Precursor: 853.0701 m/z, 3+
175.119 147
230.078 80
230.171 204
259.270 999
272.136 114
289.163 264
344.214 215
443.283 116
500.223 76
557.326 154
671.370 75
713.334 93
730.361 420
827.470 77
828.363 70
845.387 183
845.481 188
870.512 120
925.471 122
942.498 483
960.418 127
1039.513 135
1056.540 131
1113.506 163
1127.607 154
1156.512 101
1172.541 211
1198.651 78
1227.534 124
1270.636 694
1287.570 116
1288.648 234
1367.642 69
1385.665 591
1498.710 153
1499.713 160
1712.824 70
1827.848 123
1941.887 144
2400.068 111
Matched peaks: 175.119 [y1], 230.078 [int(DN)], 230.171 [intact tag], 272.136 [y2-NH3], 289.163 [y2], 344.214 [b1], 443.283 [b2], 500.223 [y4-NH3], 557.326 [b3], 671.370 [b4], 713.334 [y6-NH3], 730.361 [y6], 827.470 [b5], 828.363 [y7-NH3], 845.387 [y7], 925.471 [b6-NH3], 942.498 [b6], 960.418 [y8], 1039.513 [b7-NH3], 1056.540 [b7], 1270.636 [b9], 1287.570 [y11], 1367.642 [b10-NH3], 1498.710 [b11], 1499.713 [b11 isotope], 1712.824 [b13], 1827.848 [b14], 1941.887 [b15]
Peptide matches: {"[+229.1629]-NVNNRDNVDNNVN[+0.9840]DNVNNNR": "fair", "[+229.1629]-NVNNRDNVDN[+0.9840]NVNDNVNNNR": "speculative"}
Organism: Bacillus subtilis
Observed mass: 2556.188 Da

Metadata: Origin (species): Bacillus subtilis PY79. Recorded for this sample: strain: PY79; material: mature spores; extract: high pH reversed-phase peptide fraction; fraction: 1. Protein digestion was performed with trypsin. Analysis was carried out on Orbitrap Fusion.